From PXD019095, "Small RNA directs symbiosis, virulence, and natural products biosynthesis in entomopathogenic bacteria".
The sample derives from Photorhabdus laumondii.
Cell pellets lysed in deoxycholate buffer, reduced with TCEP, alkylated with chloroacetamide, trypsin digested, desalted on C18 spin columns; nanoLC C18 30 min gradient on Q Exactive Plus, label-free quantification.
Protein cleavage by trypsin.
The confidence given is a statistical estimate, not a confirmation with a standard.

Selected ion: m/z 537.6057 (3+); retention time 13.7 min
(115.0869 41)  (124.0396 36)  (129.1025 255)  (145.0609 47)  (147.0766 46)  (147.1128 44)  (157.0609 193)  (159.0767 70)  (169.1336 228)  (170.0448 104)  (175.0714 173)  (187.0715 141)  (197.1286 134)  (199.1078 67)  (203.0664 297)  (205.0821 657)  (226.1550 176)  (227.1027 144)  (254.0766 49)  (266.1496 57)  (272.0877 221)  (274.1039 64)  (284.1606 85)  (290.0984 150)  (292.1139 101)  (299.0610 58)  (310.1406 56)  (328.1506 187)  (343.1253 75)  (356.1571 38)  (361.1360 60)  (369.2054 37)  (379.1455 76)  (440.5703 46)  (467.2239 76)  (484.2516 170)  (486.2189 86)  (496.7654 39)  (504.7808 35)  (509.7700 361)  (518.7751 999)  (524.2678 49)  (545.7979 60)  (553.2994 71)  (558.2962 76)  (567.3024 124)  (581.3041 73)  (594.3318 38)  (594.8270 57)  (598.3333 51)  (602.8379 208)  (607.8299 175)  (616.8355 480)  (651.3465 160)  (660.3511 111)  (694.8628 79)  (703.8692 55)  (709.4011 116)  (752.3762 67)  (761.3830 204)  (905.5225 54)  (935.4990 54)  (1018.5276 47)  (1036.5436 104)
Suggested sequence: KPSGNPKPETPVSSDA [confident, 99%]
Calculated mass: 1609.7948 Da
Precursor error: +0.3 ppm
Intensity explained: 84%
Bonds covered: 11 of 15
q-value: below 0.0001
Protein's organism: Photorhabdus laumondii
Residues whose order the peaks leave open: K1-P2, S3-N5, P8-E9
What each peak is:
- 518.7751: b10^2
- 205.0821: y2
- 616.8355: b12^2
- 509.7700: b10-18^2
- 203.0664: internal SD
- 169.1336: internal PV-28
- 272.0877: internal SSD-18
- 761.3830: b15^2
- 157.0609: internal SS-18
- 328.1506: internal PET
- 226.1550: b2
- 607.8299: b12-18^2
- 175.0714: internal SS
- 484.2516: b5
- 651.3465: b13-18^2
- 290.0984: internal SSD
- 227.1027: internal PE
- 187.0715: y2-18
- 197.1286: internal PV
- 567.3024: b11^2
- 709.4011: b7
- 660.3511: b13^2
- 1036.5436: b10
- 292.1139: y3
- 486.2189: internal PVSSD
- 284.1606: internal PVS
- 694.8628: b14-18^2
- 558.2962: b11-18^2
- 379.1455: y4
- 467.2239: b5-17
- 581.3041: b6
- 553.2994: internal PKPET
- 199.1078: internal TP
- 752.3762: b15-18^2
- 274.1039: y3-18
- 361.1360: y4-18
- 266.1496: internal PVS-18
- 310.1406: internal PET-18
- 703.8692: b14^2
- 935.4990: b9
- 524.2678: internal PETPV
- 1018.5276: b10-18
- 145.0609: internal SG
- 147.0766: internal SS-28
- 356.1571: internal PSGN